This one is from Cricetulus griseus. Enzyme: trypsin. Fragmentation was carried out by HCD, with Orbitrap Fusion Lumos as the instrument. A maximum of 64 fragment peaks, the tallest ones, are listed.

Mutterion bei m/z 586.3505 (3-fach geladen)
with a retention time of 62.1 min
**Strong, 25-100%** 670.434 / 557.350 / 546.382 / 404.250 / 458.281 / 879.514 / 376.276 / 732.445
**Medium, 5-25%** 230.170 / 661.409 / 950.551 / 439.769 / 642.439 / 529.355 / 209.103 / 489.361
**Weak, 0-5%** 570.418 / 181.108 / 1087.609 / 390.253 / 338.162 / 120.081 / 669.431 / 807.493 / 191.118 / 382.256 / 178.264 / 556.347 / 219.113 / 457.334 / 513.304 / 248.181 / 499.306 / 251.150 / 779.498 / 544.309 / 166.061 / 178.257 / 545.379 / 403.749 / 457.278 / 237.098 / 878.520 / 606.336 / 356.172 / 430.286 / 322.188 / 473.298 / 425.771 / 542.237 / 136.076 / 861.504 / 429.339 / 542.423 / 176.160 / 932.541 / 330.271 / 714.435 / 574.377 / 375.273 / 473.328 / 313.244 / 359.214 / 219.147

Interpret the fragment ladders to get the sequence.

At charge 3+, a precursor m/z of 586.3505 gives a neutral mass of 1756.030 Da.

Series: y; read from: C-terminus; start: water plus a proton (19.018):
y1 376.276: +357.258 = K(+229.16)
y2 489.361: +113.085 = L/I
y3 546.382: +57.021 = G
y4 661.409: +115.027 = D
y5 732.445: +71.036 = A
y6 879.514: +147.069 = F
y7 950.551: +71.037 = A
y8 1087.609: +137.058 = H
Subtracting the last y ion from MH+: 669.43 = a gap that this step does not resolve

b ions in order from the N-terminus, measured from a proton (1.007):
b 458.281: +457.274 = a gap that could be D + L/I, or E + V, or M + P, after taking off the terminal +229.16
b 557.350: +99.069 = V
b 670.434: +113.084 = L/I
b 807.493: +137.059 = H

Together the steps give [gap 457.274]VLHAFADGLK[TMT6plex], with each open stretch written as its mass. Each L may be isoleucine.

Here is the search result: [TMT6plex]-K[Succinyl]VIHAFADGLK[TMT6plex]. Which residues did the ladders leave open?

[TMT6plex]-K[Succinyl] weighs 457.274, for the gap of 457.274.
Peptide mass: 1756.029 Da (calculated).

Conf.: 90%
Peak assignments:
120.08: Imm-F
181.11: int. HA-CO
191.12: int. AF-CO
209.10: int. HA
219.11: int. AF
230.17: intact tag
251.15: int. IH
322.19: int. IHA
356.17: int. HAF
376.28: y1
404.25: b4 2+
430.29: a1
439.77: b5 2+
458.28: b1
489.36: y2
513.30: b6 2+
529.36: a2
544.31: y8 2+
546.38: y3
557.35: b2
606.34: b8 2+
642.44: a3
661.41: y4
670.43: b3
714.44: y5-H2O
732.45: y5
779.50: a4
807.49: b4
861.50: b5-NH3
879.51: y6
932.54: y7-H2O
950.55: y7
1087.61: y8